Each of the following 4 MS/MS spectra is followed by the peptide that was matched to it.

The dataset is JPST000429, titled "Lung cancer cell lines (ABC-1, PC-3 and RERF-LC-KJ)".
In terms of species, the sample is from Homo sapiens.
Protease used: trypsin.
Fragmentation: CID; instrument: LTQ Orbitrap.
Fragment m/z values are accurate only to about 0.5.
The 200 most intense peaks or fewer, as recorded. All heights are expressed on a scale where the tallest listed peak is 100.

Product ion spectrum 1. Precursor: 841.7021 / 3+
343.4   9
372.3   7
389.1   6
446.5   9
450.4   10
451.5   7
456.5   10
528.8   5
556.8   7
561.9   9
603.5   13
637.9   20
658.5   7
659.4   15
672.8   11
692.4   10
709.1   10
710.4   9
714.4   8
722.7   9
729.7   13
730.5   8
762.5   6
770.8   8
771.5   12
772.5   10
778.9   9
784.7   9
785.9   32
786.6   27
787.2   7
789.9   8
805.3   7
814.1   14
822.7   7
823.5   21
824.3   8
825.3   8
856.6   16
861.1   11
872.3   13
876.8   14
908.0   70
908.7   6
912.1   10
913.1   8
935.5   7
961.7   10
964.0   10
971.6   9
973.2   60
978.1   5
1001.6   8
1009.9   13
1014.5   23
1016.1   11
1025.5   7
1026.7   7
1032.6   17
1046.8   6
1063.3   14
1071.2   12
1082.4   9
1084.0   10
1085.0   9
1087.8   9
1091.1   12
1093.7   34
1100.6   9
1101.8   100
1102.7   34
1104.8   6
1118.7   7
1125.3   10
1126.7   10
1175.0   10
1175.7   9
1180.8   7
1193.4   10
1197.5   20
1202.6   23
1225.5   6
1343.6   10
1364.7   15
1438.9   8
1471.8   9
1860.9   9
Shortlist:
1. C[+71.0371]FQEMLEEEEEHEWFIPAR | 0.90
Precursor neutral mass: 2522.084 Da
Assigned peaks:
343.4 y3
450.4 b3
456.5 y4
603.5 y5
710.4 b5
771.5 y6-H2O
785.9 y12++
805.3 b6-H2O
823.5 b6
824.3 b6 isotope
935.5 b7-NH3
964.0 y15-H2O++
973.2 y15++
1025.5 b15-H2O++
1091.1 b16++
1101.8 y17++
1175.0 b18++ or y18++

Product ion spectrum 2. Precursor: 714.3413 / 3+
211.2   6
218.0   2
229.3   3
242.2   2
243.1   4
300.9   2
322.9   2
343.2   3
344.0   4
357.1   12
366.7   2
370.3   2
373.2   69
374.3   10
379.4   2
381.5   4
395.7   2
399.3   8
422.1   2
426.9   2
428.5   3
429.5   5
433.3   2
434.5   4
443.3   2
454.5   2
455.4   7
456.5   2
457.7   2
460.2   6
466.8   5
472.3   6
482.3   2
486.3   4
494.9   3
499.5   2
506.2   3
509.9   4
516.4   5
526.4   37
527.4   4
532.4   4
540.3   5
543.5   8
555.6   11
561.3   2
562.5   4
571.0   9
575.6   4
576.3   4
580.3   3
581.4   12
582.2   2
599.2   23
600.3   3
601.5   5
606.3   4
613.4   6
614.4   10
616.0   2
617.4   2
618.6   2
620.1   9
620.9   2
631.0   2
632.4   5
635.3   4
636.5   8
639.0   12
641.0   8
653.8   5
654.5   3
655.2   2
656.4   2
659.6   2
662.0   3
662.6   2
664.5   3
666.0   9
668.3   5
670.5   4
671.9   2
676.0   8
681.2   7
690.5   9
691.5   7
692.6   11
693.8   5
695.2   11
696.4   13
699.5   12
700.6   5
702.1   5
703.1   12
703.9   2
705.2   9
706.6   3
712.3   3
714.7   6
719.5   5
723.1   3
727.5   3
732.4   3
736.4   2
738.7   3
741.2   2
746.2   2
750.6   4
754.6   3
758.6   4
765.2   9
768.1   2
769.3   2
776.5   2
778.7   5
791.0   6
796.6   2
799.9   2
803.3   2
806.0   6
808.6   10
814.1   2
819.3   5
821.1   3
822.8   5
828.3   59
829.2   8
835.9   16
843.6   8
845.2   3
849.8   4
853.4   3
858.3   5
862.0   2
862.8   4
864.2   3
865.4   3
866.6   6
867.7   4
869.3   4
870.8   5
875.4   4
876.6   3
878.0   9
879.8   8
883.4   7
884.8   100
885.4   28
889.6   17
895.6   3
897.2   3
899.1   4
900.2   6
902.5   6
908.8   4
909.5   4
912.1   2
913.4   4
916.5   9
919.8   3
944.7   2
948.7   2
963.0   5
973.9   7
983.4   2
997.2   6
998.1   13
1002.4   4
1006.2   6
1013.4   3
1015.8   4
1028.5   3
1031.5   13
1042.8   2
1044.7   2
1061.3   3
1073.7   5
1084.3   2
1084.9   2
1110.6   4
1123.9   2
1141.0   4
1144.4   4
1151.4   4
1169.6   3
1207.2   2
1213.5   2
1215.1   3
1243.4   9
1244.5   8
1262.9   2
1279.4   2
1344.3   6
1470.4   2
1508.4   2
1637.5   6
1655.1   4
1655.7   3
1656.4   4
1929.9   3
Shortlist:
1. PVTVEPMDQLDDEEGLPEK | 0.90
Formula: C91H145N21O36S; Intensity explained: 29%; Backbone bonds with an ion: 7 of 18; Precursor neutral mass: 2140.002 Da
Assigned peaks:
373.2 y3
374.3 y3 isotope
486.3 y4
526.4 b5
527.4 b5 isotope
543.5 y5
555.6 b10++
808.6 y14++
828.3 b15++
884.8 b16++
916.5 y8
998.1 b18++
1031.5 y9
1110.6 b10
1655.7 b15

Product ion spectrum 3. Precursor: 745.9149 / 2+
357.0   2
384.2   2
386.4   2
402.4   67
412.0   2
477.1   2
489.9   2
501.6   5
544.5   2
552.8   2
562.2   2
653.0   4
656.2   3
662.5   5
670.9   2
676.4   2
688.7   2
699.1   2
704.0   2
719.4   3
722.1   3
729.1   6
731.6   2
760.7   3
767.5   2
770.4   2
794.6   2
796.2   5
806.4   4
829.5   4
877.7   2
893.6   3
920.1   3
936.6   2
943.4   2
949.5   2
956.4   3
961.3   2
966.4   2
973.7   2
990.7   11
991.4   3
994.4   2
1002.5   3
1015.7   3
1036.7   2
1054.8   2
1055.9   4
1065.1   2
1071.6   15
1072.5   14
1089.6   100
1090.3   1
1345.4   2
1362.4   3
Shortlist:
1. LSAYQVTNLVPGTK | 0.90
Formula: C67H111N17O21; Intensity explained: 62%; Backbone bonds with an ion: 3 of 13; Precursor neutral mass: 1489.815 Da
Assigned peaks:
384.2 y4-H2O
402.4 y4
501.6 y5
662.5 b6
829.5 y8
990.7 b9
1071.6 b10-H2O
1089.6 b10

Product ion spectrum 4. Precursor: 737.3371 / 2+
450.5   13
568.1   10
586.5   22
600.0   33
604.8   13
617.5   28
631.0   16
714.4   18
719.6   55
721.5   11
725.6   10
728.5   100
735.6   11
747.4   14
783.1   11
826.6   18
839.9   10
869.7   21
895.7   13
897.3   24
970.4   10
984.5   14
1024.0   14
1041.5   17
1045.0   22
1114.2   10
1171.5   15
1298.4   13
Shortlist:
1. QC[+71.0371]FYEDIAQGTK | 0.90
Precursor neutral mass: 1472.660 Da
Assigned peaks:
586.5 y10++
617.5 y6
714.4 a5 or y7-H2O
728.5 parent-H2O++
970.4 b7
1041.5 b8
1171.5 y10